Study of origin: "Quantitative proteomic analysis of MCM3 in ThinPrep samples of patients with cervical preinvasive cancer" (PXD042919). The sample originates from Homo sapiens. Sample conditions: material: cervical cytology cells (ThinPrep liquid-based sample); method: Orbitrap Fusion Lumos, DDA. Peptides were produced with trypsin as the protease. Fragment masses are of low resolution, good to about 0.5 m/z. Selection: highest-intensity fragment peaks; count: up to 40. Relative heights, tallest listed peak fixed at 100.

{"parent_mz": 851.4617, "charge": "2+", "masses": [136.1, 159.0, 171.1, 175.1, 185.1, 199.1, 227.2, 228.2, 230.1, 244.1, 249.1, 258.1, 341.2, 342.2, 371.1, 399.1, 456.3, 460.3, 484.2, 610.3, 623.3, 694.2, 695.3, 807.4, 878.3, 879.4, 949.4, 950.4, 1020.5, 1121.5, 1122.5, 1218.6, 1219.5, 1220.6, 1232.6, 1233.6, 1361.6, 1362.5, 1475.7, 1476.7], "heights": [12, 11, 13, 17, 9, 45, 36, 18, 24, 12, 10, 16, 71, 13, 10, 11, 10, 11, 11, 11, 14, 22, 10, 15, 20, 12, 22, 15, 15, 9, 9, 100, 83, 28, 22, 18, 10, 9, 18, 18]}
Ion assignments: y1 (175.1) | y4 (460.3) | y5 (623.3) | y6 (694.2) | y7 (807.4) | y8 (878.3) | y9 (949.4) | y10 (1020.5) | y11 (1121.5) | y12 (1218.6) | y12^2+ (610.3) | y13 (1361.6) | y14 (1475.7) | b2 (227.2) | b3 (341.2) | b4 (484.2) | a2 (199.1) | a4 (456.3) | imm Y (136.1) | y6 13C (695.3) | y8 13C (879.4) | y9 13C (950.4) | y12 13C (1219.5) | y13 13C (1362.5) | y14 13C (1476.7)
Proposed peptide: IINE[+14.0157]PTAAAIAYGLDR
Conf.: 90%
Next best: nothing close
Mods: methylation on E4 | Precursor error: -0.5 ppm | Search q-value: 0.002 | Order taken from the database: G13-D15